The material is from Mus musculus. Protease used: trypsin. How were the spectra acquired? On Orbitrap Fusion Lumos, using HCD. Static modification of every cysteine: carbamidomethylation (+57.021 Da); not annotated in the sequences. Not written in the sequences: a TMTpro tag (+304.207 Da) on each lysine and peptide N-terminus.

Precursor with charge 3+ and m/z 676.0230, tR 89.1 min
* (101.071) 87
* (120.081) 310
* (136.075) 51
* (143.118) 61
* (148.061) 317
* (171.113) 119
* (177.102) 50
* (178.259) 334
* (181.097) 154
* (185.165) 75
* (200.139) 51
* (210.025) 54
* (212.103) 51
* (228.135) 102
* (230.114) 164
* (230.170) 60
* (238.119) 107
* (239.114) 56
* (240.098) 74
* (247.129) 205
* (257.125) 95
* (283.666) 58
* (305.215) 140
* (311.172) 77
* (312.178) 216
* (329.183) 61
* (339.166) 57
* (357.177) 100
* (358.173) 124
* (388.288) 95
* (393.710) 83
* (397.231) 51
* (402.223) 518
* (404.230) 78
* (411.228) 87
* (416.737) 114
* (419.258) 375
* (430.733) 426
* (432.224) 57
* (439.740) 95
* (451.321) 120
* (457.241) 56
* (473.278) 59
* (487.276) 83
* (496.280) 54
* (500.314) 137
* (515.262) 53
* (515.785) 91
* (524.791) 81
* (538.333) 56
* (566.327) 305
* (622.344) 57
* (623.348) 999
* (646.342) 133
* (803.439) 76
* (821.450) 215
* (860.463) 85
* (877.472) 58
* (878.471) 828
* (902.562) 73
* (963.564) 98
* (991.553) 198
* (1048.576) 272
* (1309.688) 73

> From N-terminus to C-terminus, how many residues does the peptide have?
Its length is 17 residues.

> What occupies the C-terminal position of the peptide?
Glutamate, i.e. E.

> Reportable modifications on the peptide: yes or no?
No, none to report.

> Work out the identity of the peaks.
* 148.061 = y1 +E
* 247.129 = y2 +V
* 419.258 = b1 +N
* 566.327 = b2 +F
* 623.348 = b3 +G
* 821.450 = b5 +PT
* 878.471 = b6 +G
* 991.553 = b7 +I
* 1048.576 = b8 +G
* 1309.688 = b11 +FGG
* 357.177 = y3-H2O
* 803.439 = b5-H2O
* 860.463 = b6-H2O
* 538.333 = a2
* 963.564 = a7
* 143.118 = internal GI-CO
* 171.113 = internal GI
* 200.139 = internal QV-CO
* 212.103 = internal TQ-H2O
* 228.135 = internal QV
* 230.114 = internal TQ
* 257.125 = internal QQ
* 329.183 = internal TGIG
* 358.173 = internal TQQ
* 457.241 = internal TQQV
* 101.071 = imm Q
* 120.081 = imm F
* 305.215 = whole tag

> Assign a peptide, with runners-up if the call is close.
1) NFGPTGIGFGGLTQQVE - secure

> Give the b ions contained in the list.
b1, b2, b3, b5, b6, b7, b8 and b11.